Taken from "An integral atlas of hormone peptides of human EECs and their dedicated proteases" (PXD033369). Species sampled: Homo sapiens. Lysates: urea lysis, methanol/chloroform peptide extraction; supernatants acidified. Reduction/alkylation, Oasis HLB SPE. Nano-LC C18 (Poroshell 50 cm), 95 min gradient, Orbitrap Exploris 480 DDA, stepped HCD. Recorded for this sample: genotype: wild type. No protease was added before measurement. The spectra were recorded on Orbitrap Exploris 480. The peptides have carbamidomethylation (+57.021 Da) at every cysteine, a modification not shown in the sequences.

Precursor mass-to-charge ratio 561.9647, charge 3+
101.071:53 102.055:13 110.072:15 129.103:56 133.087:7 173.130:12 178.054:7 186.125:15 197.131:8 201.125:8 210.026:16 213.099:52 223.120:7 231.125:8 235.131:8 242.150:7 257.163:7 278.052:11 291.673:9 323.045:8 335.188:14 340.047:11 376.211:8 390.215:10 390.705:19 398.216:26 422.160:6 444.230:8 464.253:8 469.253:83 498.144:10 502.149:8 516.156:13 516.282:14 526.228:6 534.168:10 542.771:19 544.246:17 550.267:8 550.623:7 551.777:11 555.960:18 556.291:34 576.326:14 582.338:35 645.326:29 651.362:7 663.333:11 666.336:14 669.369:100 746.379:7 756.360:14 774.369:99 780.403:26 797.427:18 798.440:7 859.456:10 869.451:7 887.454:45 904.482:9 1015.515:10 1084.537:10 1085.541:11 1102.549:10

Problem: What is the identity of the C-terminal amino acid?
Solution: Glycine, written G.

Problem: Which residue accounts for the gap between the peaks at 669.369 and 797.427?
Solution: A gap of 128.058 fits glutamine (Q), residue mass 128.059.

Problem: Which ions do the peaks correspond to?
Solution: 213.099 y2, 398.216 y4, 469.253 y5, 235.131 y5 2+, 582.338 y6, 291.673 y6 2+, 669.369 y7, 335.188 y7 2+, 797.427 y8, 666.336 y12 2+, 516.282 b4, 645.326 b5, 774.369 b6, 887.454 b7, 444.230 b7 2+, 1015.515 b8, 1102.549 b9, 551.777 b9 2+, 651.362 y7-H2O, 780.403 y8-NH3, 390.215 y8-H2O 2+, 390.705 y8-NH3 2+, 756.360 b6-H2O, 869.451 b7-H2O, 1084.537 b9-H2O, 542.771 b9-H2O 2+, 197.131 a2, 746.379 a6, 859.456 a7, 555.960 parent-H2O 3+, 556.291 parent-NH3 3+, 173.130 internal SL-CO, 186.125 internal GK, 201.125 internal SL, 242.150 internal LQ, 257.163 internal AGK, 422.160 internal YEE, 101.071 immonium Q, 102.055 immonium E, 110.072 immonium H, 1085.541 b9-H2O iso1

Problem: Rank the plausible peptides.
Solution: [Gln->pyro-Glu]-QIKYEELQSLAGKHG (0.99)